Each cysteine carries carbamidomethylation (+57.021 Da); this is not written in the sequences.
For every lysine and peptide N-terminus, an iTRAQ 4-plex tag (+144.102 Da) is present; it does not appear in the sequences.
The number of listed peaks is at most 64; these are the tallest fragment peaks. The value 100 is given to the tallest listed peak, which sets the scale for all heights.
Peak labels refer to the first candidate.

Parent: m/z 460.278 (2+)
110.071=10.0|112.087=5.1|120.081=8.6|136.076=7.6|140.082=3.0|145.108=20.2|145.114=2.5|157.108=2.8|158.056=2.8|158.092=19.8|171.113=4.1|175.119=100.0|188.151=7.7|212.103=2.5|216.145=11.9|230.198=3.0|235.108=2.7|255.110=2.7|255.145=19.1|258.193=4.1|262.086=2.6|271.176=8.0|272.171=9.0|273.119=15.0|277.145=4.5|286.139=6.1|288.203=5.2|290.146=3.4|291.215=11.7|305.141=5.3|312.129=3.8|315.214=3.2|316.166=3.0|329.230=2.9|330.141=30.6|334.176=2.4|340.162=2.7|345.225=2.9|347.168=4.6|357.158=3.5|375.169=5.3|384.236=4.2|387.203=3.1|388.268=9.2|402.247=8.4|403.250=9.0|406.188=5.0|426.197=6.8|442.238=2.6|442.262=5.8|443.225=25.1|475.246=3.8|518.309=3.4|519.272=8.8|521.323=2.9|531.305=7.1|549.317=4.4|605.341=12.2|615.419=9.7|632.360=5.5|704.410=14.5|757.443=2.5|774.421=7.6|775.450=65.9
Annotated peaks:
175.12 → y1 +R
272.17 → y2 +P
518.31 → y4 +FV
605.34 → y5 +S
704.41 → y6 +V
216.15 → b1 +A
315.21 → b2 +V
402.25 → b3 +S
549.32 → b4 +F
157.11 → y1-H2O
158.09 → y1-NH3
255.15 → y2-NH3
384.24 → b3-H2O
531.31 → b4-H2O
188.15 → a1
521.32 → a4
316.17 → internal-VSF-H2O
334.18 → internal-VSF
112.09 → Imm-R-NH3
120.08 → Imm-F
145.11 → cleaved tag
Best hit: AVSFVPR
ID confidence: 0.99
Modifications: only the fixed ones
Chemical formula: C40[13C]3H70N11[15N]O10
Calculated mass: 918.5409 Da
Explained intensity: 45%
Cleavages seen: 6 of 6
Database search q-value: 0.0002
Order not shown by the fragments: none

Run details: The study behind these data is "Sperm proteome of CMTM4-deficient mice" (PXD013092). The sample was taken from Mus musculus. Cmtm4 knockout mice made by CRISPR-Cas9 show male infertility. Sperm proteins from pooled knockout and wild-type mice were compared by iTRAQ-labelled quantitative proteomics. Sample details: material: sperm; itraq mix: Cmtm4 knockout and wild type. The protein sample was treated with trypsin for digestion. Spectra were acquired on Q Exactive.